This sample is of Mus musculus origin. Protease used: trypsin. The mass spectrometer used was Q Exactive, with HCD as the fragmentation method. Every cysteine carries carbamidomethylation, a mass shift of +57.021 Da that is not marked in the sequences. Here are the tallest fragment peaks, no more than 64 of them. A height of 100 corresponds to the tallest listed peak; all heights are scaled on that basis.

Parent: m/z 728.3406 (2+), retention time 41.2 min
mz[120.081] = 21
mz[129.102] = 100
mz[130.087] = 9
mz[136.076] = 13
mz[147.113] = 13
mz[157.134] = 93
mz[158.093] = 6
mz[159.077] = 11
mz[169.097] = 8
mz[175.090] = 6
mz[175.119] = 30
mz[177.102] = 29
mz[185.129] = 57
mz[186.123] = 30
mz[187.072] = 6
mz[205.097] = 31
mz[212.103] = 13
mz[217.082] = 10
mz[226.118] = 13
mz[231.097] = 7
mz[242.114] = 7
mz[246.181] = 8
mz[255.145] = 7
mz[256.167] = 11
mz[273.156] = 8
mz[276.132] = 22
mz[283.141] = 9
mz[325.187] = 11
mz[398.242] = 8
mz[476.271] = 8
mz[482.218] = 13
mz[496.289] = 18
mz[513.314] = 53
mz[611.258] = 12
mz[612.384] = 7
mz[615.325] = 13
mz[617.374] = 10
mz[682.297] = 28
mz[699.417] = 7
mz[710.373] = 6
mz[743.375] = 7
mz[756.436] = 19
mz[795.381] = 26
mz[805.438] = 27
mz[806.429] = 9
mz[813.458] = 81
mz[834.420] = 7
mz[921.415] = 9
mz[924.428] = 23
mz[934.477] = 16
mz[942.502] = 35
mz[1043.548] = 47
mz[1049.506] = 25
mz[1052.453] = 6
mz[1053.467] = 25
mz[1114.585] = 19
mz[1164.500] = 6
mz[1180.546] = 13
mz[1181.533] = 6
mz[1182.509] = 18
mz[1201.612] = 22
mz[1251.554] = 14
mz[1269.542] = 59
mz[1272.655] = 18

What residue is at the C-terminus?
K = lysine.

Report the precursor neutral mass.
Take the m/z, subtract 1.00728, multiply what remains by 2, and you get 1454.667 Da.

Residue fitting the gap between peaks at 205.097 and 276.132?
The two peaks differ by 71.035; this matches alanine (A), residue mass 71.037.

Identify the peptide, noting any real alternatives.
GFAMDEGMSQVRK 0.98

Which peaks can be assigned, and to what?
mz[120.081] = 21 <immonium F>
mz[129.102] = 100 <y1-H2O>
mz[130.087] = 9 <y1-NH3>
mz[136.076] = 13 <?>
mz[147.113] = 13 <y1>
mz[157.134] = 93 <?>
mz[158.093] = 6 <?>
mz[159.077] = 11 <?>
mz[169.097] = 8 <?>
mz[175.090] = 6 <?>
mz[175.119] = 30 <?>
mz[177.102] = 29 <a2>
mz[185.129] = 57 <?>
mz[186.123] = 30 <?>
mz[187.072] = 6 <?>
mz[205.097] = 31 <b2>
mz[212.103] = 13 <?>
mz[217.082] = 10 <?>
mz[226.118] = 13 <?>
mz[231.097] = 7 <?>
mz[242.114] = 7 <?>
mz[246.181] = 8 <?>
mz[255.145] = 7 <?>
mz[256.167] = 11 <?>
mz[273.156] = 8 <?>
mz[276.132] = 22 <b3>
mz[283.141] = 9 <?>
mz[325.187] = 11 <?>
mz[398.242] = 8 <?>
mz[476.271] = 8 <?>
mz[482.218] = 13 <?>
mz[496.289] = 18 <?>
mz[513.314] = 53 <y4-NH3>
mz[611.258] = 12 <?>
mz[612.384] = 7 <?>
mz[615.325] = 13 <?>
mz[617.374] = 10 <y5>
mz[682.297] = 28 <?>
mz[699.417] = 7 <?>
mz[710.373] = 6 <?>
mz[743.375] = 7 <?>
mz[756.436] = 19 <?>
mz[795.381] = 26 <?>
mz[805.438] = 27 <y7>
mz[806.429] = 9 <?>
mz[813.458] = 81 <?>
mz[834.420] = 7 <?>
mz[921.415] = 9 <?>
mz[924.428] = 23 <?>
mz[934.477] = 16 <y8>
mz[942.502] = 35 <?>
mz[1043.548] = 47 <?>
mz[1049.506] = 25 <y9>
mz[1052.453] = 6 <?>
mz[1053.467] = 25 <?>
mz[1114.585] = 19 <?>
mz[1164.500] = 6 <?>
mz[1180.546] = 13 <y10>
mz[1181.533] = 6 <?>
mz[1182.509] = 18 <?>
mz[1201.612] = 22 <?>
mz[1251.554] = 14 <?>
mz[1269.542] = 59 <?>
mz[1272.655] = 18 <?>
Probable co-eluting peptide: AIASATEGGSVPQIR [z=2] - y1 175.119, b2 185.129, b3 256.167, y5 612.384, y6 699.417, y7 756.436, y8 813.458, y9 942.502, y10 1043.548, y11 1114.585, y12 1201.612, y13 1272.655